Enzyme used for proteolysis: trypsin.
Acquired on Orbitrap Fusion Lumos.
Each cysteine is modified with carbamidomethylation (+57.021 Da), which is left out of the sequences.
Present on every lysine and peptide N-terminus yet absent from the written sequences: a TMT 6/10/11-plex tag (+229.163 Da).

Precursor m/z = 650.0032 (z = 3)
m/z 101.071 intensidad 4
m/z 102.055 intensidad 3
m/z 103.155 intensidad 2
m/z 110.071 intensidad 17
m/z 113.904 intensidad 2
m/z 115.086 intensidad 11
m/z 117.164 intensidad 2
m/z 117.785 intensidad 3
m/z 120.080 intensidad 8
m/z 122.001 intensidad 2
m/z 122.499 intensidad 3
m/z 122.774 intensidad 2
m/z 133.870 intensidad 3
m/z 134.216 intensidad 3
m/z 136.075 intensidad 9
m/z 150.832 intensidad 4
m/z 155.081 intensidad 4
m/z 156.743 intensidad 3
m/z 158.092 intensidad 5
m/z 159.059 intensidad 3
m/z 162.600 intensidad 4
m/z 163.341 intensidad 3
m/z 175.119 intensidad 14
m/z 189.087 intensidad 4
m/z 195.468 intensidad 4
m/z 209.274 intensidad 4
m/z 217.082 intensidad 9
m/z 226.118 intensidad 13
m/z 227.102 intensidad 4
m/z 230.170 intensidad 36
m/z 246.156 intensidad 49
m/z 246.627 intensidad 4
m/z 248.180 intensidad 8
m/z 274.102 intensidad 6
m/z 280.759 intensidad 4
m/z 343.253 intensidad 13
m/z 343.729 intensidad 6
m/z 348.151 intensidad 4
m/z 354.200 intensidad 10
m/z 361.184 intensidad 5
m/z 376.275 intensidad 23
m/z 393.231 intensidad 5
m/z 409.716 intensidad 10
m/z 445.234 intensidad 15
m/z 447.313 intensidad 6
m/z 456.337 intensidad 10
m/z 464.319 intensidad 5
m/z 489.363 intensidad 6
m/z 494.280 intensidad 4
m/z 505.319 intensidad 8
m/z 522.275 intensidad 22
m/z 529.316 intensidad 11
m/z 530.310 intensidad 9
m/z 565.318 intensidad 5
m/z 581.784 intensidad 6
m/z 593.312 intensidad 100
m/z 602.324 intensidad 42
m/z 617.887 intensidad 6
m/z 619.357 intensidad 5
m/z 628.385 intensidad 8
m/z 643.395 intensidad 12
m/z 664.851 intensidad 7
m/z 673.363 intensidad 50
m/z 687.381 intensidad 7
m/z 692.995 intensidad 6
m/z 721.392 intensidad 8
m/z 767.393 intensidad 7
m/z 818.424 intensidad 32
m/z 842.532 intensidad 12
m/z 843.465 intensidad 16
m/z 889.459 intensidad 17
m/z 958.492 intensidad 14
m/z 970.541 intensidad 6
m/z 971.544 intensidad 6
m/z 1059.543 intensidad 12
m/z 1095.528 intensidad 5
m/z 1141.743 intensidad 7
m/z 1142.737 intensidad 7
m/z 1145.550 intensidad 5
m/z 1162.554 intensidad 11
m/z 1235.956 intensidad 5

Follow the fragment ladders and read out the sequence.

The 3+ precursor at m/z 650.0032 corresponds to a neutral mass of 1946.988 Da.

y ladder, read from the C-terminal end, beginning with water plus a proton (19.018):
y1 175.119: +156.101 = R
y2 246.156: +71.037 = A
y3 361.184: +115.028 = D
y(n) 602.324: +241.140 = possibly L/I + Q
y(n) 673.363: +71.039 = A
y(n) 843.465: +170.102 = possibly A + V, or G + L/I
y(n) 958.492: +115.027 = D
y(n) 1059.543: +101.051 = T
Delta mass, final y ion to intact peptide (MH+): 888.45 = residues not identified by this step

Beginning at a proton (1.007), read the b ions from the N-terminus:
b1 393.231: +392.224 = Y with the terminal +229.16
b2 522.275: +129.044 = E
b3 593.312: +71.037 = A
b5 818.424: +225.112 = possibly P + Q
b6 889.459: +71.035 = A
b(n) 1162.554: +273.095 = possibly C(+57.02) + L/I, or S + W

b 1162.554 plus y 843.465 differs from the neutral mass plus two protons by 57.02 = G
b 1162.554 plus y 673.363 differs from the neutral mass plus two protons by 113.09 = L/I

Together the steps give YEA<225.112>ATDGLA<241.140>DAR, with each open stretch written as its mass. Mass does not tell L from I, so L stands for either.

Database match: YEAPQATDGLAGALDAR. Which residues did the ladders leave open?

Gap 225.112 -> PQ (225.111)
Gap 241.140 -> GAL (241.143)
Total: 1946.990 Da calculated, 1946.988 Da from the precursor.

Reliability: 99%
Annotated peaks: [(101.071, "immonium Q"), (102.055, "immonium E"), (136.075, "immonium Y"), (158.092, "y(1)-17"), (175.119, "y(1)"), (189.087, "int(TD-28)"), (217.082, "int(TD)"), (226.118, "int(PQ)"), (230.170, "cleaved tag"), (246.156, "y(2)"), (274.102, "int(TDG)"), (361.184, "y(3)"), (393.231, "b(1)"), (494.280, "a(2)"), (522.275, "b(2)"), (565.318, "a(3)"), (593.312, "b(3)"), (602.324, "y(6)"), (673.363, "y(7)"), (818.424, "b(5)"), (843.465, "y(9)"), (889.459, "b(6)"), (958.492, "y(10)"), (1059.543, "y(11)"), (1162.554, "b(9)")]